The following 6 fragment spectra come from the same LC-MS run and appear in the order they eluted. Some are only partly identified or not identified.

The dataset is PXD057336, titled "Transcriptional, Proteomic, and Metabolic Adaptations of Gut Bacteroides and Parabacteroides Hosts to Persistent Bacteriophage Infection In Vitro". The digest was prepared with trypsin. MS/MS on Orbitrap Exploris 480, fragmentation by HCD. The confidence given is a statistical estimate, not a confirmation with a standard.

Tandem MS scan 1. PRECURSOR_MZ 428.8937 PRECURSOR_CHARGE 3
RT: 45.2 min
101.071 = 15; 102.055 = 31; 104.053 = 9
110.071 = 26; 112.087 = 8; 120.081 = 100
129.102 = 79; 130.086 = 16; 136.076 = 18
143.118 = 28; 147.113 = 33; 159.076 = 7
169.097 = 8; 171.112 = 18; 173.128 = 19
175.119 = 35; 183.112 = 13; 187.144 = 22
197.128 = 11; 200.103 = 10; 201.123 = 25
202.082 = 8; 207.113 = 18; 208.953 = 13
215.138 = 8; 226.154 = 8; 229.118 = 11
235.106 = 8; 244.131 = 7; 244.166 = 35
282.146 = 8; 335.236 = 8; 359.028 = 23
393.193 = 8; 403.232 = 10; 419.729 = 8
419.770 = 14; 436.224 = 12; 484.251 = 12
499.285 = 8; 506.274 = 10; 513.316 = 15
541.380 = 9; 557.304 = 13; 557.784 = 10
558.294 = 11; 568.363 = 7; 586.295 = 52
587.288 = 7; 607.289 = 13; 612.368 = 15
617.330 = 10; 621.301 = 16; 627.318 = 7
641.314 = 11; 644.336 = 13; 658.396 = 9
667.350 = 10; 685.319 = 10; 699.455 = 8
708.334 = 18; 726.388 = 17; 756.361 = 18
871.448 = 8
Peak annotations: 175.119 (y1 +R), 871.448 (y7), 436.224 (y7++), 586.295 (y10++ +SNV), 201.123 (b2 +LS), 183.112 (b2-H2O), 173.128 (a2), 104.053 (immonium M), 110.071 (immonium H), 112.087 (immonium R-NH3)
Likeliest peptide: LSNVPTHIM[Oxidation]TR
Assignment confidence: speculative
Lower-ranked matches: none in contention

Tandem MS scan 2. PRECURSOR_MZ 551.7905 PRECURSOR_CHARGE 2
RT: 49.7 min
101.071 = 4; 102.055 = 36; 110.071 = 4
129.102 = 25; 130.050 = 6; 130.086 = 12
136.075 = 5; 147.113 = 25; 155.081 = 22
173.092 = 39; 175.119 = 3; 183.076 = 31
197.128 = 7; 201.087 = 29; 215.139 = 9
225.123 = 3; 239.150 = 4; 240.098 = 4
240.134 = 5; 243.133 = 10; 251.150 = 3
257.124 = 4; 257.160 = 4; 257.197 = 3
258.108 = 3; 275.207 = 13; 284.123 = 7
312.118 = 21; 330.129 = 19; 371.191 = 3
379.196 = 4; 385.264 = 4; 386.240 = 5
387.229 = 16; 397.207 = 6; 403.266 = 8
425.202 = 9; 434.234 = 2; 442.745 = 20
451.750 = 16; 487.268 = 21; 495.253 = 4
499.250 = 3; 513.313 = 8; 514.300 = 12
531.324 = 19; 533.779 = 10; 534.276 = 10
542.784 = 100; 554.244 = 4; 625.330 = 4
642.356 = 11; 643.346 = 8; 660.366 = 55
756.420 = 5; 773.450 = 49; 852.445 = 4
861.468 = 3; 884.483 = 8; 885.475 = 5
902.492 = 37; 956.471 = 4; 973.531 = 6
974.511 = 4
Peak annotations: 147.113 (y1 +K), 773.450 (y7), 387.229 (y7++), 902.492 (y8 +E), 451.750 (y8++), 973.531 (y9 +A), 487.268 (y9++), 201.087 (b2 +EA), 330.129 (b3 +E), 956.471 (b9), 129.102 (y1-H2O), 130.086 (y1-NH3), 756.420 (y7-NH3), 884.483 (y8-H2O), 442.745 (y8-H2O++), 183.076 (b2-H2O), 312.118 (b3-H2O), 102.055 (a1), 173.092 (a2), 542.784 (prec-H2O++), 215.139 (int. IE-CO), 225.123 (int. IE-H2O), 240.098 (int. EQ-H2O), 243.133 (int. IE), 258.108 (int. EQ), 101.071 (immonium Q)
Likeliest peptide: EAEQAKIEGK
Assignment confidence: tentative
Lower-ranked matches: none in contention

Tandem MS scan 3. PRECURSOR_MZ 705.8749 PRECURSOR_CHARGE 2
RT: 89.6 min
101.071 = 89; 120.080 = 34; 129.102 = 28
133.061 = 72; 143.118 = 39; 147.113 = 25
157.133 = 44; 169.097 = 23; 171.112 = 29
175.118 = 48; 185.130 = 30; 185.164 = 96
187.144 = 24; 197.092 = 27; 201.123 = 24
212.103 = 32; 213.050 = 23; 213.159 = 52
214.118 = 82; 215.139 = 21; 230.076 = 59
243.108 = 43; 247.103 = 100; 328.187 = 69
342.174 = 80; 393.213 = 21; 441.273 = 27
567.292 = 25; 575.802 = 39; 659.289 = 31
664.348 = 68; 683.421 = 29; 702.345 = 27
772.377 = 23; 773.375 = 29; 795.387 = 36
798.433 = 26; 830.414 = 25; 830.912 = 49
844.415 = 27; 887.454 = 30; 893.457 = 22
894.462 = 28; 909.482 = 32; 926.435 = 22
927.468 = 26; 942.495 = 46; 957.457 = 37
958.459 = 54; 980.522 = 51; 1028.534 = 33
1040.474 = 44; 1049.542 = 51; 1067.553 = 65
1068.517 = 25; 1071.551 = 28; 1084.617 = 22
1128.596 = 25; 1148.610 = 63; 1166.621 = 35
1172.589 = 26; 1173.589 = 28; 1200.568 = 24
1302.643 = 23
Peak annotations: none
Likeliest peptide: no peptide assigned
Part of the spectrum fits: VLDLIAHM[Oxidation]ASVNN, 2+, precursor 706.86. Ions: 133.061 (y1), 213.159 (b2), 247.103 (y2), 328.187 (b3), 441.273 (b4), 909.482 (b8), 980.522 (b9), 1067.553 (b10), 1166.621 (b11), 1200.568 (y11)

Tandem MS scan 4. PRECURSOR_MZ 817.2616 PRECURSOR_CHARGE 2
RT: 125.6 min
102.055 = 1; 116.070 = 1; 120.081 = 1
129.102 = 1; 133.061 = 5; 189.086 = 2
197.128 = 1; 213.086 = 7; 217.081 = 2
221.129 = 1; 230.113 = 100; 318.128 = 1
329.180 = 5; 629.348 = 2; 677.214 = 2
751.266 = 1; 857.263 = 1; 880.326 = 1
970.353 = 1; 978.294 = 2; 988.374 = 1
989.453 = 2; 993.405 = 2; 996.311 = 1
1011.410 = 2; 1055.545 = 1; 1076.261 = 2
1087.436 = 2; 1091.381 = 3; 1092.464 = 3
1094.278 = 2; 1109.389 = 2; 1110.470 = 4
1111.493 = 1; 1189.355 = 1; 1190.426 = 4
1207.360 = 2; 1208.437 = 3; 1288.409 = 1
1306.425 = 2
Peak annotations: none
Likeliest peptide: not identified

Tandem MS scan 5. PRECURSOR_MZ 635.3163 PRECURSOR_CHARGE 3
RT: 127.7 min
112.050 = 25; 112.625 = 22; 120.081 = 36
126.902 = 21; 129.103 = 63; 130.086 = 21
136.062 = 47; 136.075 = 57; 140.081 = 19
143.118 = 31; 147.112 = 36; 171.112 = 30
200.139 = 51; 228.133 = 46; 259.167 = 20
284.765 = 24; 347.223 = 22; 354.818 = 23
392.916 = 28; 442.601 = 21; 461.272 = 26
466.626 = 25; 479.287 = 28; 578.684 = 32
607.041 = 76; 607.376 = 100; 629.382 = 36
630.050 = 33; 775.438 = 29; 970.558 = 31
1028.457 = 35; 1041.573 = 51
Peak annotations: none
Likeliest peptide: no confident match

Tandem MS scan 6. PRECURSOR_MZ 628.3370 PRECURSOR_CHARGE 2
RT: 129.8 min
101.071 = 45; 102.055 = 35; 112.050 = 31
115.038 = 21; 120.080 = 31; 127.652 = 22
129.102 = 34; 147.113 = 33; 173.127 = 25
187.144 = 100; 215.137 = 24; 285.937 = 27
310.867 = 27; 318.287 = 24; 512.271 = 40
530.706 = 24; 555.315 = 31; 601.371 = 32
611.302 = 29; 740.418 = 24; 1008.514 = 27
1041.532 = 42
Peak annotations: none
Likeliest peptide: no confident match